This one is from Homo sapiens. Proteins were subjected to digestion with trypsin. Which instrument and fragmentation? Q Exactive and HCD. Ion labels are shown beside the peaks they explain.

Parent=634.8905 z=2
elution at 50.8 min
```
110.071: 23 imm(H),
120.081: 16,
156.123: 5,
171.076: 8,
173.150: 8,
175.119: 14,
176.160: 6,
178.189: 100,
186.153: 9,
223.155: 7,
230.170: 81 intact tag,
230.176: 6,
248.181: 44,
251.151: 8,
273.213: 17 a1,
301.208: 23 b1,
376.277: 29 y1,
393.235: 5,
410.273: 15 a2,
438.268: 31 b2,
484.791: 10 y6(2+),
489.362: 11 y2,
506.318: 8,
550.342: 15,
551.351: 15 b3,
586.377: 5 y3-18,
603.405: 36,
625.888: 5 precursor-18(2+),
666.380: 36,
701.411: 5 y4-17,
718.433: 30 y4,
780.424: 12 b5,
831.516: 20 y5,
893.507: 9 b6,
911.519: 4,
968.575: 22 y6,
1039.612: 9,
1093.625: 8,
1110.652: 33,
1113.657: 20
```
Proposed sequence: (+229.16)-AHINDLK(+229.16)
Probability: 45%
Other candidates: (+229.16)-AHNIDLK(+229.16) - 25%
These differ by one swap of neighbours.